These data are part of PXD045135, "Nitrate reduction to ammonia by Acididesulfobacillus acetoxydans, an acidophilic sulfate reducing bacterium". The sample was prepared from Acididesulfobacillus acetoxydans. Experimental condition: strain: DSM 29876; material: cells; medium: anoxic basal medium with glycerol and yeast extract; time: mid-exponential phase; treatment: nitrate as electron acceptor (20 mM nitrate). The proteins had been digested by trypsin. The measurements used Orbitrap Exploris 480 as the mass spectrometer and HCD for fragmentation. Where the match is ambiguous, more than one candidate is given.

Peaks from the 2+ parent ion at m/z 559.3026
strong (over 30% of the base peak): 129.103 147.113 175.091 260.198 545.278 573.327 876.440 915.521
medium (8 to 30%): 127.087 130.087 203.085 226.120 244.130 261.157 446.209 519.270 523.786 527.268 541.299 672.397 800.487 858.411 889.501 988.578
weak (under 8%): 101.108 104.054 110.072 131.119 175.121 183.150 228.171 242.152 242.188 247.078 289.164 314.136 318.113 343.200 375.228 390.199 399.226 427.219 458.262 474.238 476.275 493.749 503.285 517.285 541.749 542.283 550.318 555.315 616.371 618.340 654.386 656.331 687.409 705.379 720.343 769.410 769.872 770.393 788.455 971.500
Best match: AMDKVPTDIK
Confidence: 99%
Not ruled out: none found
Elemental formula: C48H84N12O16S; Monoisotopic mass: 1116.5849 Da; Error: +5.1 ppm; Share of listed intensity explained: 71%; Organism: Acididesulfobacillus acetoxydans; Order taken from the database: none
Ions assigned: Imm-K 101.108 | Imm-M 104.054 | y1-H2O 129.103 | y1-NH3 130.087 | y1 147.113 | a2 175.091 | b2 203.085 | y2-H2O 242.188 | internal DK 244.130 | internal MD 247.078 | y2 260.198 | internal PTD 314.136 | b3 318.113 | internal DKV 343.200 | y3 375.228 | internal PTDI 427.219 | b4 446.209 | y8++ 458.262 | internal MDKV 474.238 | y4 476.275 | a5 517.285 | y9++ 523.786 | b5-H2O 527.268 | b5 545.278 | y5-H2O 555.315 | y5 573.327 | y6-H2O 654.386 | y6 672.397 | y7 800.487 | b8 858.411 | y8 915.521 | b9 971.500
Another precursor seems to contribute: KVTTALLENK [z=2] - b2 228.171 | y2 261.157 | y3 390.199 | y4 503.285 | y5 616.371 | y6 687.409 | y7 788.455 | y8 889.501 | y9 988.578